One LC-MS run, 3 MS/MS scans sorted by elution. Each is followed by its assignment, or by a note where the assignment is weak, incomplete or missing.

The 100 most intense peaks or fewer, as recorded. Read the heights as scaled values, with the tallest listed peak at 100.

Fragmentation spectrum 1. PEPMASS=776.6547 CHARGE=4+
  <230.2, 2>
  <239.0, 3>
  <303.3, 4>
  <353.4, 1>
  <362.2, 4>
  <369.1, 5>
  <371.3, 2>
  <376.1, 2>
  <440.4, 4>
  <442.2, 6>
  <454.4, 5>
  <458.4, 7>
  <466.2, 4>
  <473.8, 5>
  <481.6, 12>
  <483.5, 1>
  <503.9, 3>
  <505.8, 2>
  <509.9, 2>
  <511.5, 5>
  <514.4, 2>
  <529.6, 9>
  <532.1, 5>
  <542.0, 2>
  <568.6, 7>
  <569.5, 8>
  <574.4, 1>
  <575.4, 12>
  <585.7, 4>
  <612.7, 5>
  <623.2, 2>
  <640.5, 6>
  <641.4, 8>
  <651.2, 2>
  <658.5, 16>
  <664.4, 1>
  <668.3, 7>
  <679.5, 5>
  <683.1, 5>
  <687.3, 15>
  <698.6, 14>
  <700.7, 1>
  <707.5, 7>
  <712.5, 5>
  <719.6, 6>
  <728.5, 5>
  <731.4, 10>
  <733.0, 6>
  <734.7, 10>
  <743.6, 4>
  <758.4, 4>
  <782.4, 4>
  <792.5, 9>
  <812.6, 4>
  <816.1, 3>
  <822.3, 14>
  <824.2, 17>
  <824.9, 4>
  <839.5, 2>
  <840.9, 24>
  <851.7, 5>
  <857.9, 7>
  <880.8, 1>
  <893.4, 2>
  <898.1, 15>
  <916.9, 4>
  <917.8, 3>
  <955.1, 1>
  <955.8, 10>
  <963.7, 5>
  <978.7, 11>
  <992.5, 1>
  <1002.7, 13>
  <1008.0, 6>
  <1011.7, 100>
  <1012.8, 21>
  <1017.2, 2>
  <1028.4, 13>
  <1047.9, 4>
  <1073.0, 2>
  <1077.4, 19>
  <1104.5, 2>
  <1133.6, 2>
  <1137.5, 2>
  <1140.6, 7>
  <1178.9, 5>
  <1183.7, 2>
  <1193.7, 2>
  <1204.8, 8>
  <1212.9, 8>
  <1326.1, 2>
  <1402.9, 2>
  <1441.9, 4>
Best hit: RVIISAPSADAPMFVMGVNHEKYNNTLK as its M+1 isotope
How sure: very weak
Lower-ranked matches: RVIISAPSADAPMFVMGVNHEKYN(deam)NTLK (very weak); RVIISAPSADAPMFVMGVN(deam)HEKYNNTLK (very weak); RVIISAPSADAPMFVMGVNHEKYNN(deam)TLK (very weak)
Peak labels under the best match: 569.5 is b(5), 640.5 is b(6), 698.6 is y(18)^3, 824.2 is y(14)^2, 1002.7 is y(17)-H2O^2, 1011.7 is y(17)^2

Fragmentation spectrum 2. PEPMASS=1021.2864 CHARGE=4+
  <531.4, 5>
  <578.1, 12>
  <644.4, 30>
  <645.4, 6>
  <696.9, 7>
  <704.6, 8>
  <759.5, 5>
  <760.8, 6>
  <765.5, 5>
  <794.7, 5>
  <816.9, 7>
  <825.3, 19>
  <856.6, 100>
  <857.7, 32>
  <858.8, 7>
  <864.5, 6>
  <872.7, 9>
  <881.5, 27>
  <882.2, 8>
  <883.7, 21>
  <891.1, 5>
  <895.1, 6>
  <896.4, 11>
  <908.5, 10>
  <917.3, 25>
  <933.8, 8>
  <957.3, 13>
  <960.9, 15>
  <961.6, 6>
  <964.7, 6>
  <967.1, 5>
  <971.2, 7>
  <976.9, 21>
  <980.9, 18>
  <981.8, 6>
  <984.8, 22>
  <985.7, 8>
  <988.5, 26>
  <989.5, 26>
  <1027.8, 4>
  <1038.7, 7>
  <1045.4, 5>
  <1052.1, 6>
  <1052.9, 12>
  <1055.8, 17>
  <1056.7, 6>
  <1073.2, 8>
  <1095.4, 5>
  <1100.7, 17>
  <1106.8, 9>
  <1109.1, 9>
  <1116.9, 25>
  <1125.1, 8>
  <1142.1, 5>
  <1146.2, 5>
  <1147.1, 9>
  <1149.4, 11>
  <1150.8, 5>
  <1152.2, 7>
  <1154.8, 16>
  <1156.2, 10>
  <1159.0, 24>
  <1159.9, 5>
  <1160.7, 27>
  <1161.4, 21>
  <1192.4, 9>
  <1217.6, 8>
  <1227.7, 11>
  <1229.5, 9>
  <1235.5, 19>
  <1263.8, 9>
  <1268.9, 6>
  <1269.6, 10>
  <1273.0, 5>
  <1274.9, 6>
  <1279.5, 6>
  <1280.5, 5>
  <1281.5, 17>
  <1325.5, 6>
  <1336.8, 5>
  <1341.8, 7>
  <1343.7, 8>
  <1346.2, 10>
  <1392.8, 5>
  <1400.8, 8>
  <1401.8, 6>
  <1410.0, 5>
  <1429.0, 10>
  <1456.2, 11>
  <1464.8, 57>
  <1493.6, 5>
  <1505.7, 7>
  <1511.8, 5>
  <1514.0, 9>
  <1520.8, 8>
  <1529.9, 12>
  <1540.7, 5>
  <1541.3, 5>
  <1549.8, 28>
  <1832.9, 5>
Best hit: KIHEEEVRELQEQLAQQ(deam)QVHVEMDVAKPDLTAALR
How sure: very weak
Lower-ranked matches: KIHEEEVRELQEQLAQQQ(deam)VHVEMDVAKPDLTAALR (very weak); KIHEEEVRELQEQ(deam)LAQQQVHVEMDVAKPDLTAALR (very weak); KIHEEEVRELQEQLAQ(deam)QQVHVEMDVAKPDLTAALR (very weak)
Peak labels under the best match: 531.4 is y(5), 578.1 is y(11)^2, 644.4 is y(6), 645.4 is y(6) iso1, 759.5 is y(7), 765.5 is y(14)^2, 825.3 is b(13)^2, 856.6 is y(8), 857.7 is y(8) iso1, 881.5 is b(14)^2, 883.7 is y(16)^2, 917.3 is b(15)^2, 984.8 is y(9), 985.7 is y(9) iso1, 1038.7 is y(10)-NH3, 1055.8 is y(10), 1056.7 is y(10) iso1, 1116.9 is y(20)-H2O^2, 1147.1 is b(29)^3, 1150.8 is b(9), 1154.8 is y(11), 1159.0 is b(19)^2, 1161.4 is y(21)^2, 1217.6 is y(22)^2, 1227.7 is b(20)^2, 1235.5 is y(32)^3, 1263.8 is b(10), 1269.6 is y(12), 1281.5 is y(33)^3 or y(23)^2, 1341.8 is b(22)^2, 1346.2 is y(24)^2, 1400.8 is y(13), 1401.8 is y(13) iso1, 1464.8 is b(24)^2, 1520.8 is b(12), 1529.9 is y(14), 1549.8 is b(26)^2, 1832.9 is b(15)

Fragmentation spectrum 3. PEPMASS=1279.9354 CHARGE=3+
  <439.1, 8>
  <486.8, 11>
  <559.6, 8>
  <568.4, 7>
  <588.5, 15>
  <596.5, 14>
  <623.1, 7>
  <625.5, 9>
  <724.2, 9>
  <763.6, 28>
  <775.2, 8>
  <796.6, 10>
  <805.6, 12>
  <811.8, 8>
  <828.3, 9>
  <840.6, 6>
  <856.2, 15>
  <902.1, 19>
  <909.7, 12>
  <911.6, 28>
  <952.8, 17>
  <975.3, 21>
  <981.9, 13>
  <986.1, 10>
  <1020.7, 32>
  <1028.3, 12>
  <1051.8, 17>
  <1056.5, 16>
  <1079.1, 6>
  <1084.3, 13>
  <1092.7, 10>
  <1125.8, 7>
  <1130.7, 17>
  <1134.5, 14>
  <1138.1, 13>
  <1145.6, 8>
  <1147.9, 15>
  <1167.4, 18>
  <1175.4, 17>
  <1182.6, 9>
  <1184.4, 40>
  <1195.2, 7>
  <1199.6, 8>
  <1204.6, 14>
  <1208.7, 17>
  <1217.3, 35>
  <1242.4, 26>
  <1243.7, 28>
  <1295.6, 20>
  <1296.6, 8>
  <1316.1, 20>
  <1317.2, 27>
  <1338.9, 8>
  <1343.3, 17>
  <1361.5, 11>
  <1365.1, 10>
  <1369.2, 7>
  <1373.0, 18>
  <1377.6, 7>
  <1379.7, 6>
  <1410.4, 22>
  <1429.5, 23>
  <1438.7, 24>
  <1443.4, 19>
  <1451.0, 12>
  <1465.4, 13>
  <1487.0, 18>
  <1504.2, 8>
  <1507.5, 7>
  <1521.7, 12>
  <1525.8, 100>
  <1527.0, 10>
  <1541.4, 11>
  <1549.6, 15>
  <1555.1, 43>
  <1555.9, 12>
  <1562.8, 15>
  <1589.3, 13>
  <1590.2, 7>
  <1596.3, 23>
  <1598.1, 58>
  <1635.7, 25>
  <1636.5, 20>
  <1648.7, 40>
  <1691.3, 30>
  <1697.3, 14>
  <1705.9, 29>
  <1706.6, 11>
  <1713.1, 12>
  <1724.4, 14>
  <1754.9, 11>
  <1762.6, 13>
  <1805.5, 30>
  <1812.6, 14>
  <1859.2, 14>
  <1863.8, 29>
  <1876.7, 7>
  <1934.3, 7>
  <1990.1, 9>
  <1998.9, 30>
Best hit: LTVIDTPGFGDHINN(deam)ENC(cam)WQPIMQFINDQYEK
How sure: very weak
Lower-ranked matches: LTVIDTPGFGDHIN(deam)NENC(cam)WQPIMQFINDQYEK (very weak); LTVIDTPGFGDHINNEN(deam)C(cam)WQPIMQFINDQYEK (very weak); LTVIDTPGFGDHINNENC(cam)WQ(deam)PIMQFINDQYEK (very weak)
Peak labels under the best match: 439.1 is y(3), 625.5 is b(6)-H2O, 763.6 is y(12)^2, 796.6 is y(6), 909.7 is y(7), 1056.5 is y(8), 1084.3 is b(19)-H2O^2, 1138.1 is y(28)^3, 1184.4 is y(9), 1338.9 is a(13), 1465.4 is b(25)^2, 1525.8 is y(12), 1527.0 is y(12) iso1, 1598.1 is y(26)^2, 1648.7 is y(27)^2, 1706.6 is y(28)^2, 1812.6 is y(30)^2, 1998.9 is b(18)

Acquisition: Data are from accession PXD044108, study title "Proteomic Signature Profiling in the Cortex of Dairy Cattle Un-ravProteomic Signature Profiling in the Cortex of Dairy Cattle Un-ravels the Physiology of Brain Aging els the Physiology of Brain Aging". The sample under study is from Bos taurus. SDS lysis, sonication, trypsin digestion on S-Trap filters; nanoUPLC C18 column, 201 min gradient, LTQ Orbitrap XL, DDA with CID top 10; label-free quantification. Sample conditions: material: brain cortex; health: healthy; treatment: aged (16-24 years). Digestion enzyme: trypsin. These are CID spectra. Low-resolution MS/MS; allow 0.5 m/z on fragment masses.